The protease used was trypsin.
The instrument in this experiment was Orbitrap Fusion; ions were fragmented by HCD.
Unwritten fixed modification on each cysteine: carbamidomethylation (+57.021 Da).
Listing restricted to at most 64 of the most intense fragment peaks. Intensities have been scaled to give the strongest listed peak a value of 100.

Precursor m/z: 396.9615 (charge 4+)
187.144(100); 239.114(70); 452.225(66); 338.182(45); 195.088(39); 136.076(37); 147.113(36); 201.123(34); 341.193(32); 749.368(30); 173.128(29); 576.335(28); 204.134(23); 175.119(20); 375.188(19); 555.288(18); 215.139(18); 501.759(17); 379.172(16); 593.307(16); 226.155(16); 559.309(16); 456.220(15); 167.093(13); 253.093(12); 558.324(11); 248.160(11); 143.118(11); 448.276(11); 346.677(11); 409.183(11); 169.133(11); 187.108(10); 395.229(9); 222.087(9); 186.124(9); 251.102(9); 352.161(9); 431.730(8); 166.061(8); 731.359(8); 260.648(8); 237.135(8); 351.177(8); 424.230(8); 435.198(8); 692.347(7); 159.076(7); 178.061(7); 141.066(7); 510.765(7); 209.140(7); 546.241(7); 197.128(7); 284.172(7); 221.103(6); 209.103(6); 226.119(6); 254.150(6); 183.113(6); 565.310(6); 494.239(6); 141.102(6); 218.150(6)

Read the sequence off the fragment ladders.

The 4+ precursor ion, m/z 396.9615, has neutral mass 1583.817 Da.

y ladder, starting at 19.018 for water plus a proton, read from the C-terminus:
y1 147.113: +128.095 = K
y2 204.134: +57.021 = G
y3 341.193: +137.059 = H
y4 456.220: +115.027 = D
y5 555.288: +99.068 = V
y6 692.347: +137.059 = H
y7 749.368: +57.021 = G
Last y ion to MH+: 835.46 = an unassigned stretch

b ladder from the N-terminus, baseline proton = 1.007:
b2 239.114: +238.107 = possibly H + T
b3 338.182: +99.068 = V
b4 452.225: +114.043 = N
b5 565.310: +113.085 = L/I

Across the two ladders, b 565.310 to the complement of y 749.368: 271.15 = an unassigned stretch

These singly charged ions give only part of the sequence: [238.107]VNL[271.15]GHVDHGK. Read L as L or I.

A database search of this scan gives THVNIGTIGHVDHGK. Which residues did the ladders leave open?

238.107 Da is TH, whose residues add up to 238.107.
271.15 Da is GTI, whose residues add up to 271.153.
The whole peptide comes to 1583.817 Da, against 1583.817 measured.

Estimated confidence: confident
Peak assignments:
141.066,internal GT-H2O
147.113,y1
159.076,internal GT
167.093,internal GH-CO
186.124,y2-H2O
187.108,y2-NH3
187.144,internal TI-CO
195.088,internal GH
197.128,internal TI-H2O
204.134,y2
209.140,internal HV-CO
215.139,internal TI
221.103,b2-H2O
237.135,internal HV
239.114,b2
253.093,internal DH
338.182,b3
341.193,y3
346.677,y6++
351.177,internal HVN
352.161,internal HVD
375.188,y7++
409.183,internal GHVD
424.230,a4
431.730,y8++
435.198,b4-NH3
452.225,b4
456.220,y4
501.759,y10-H2O++
510.765,y10++
555.288,y5
565.310,b5
692.347,y6
731.359,y7-H2O
749.368,y7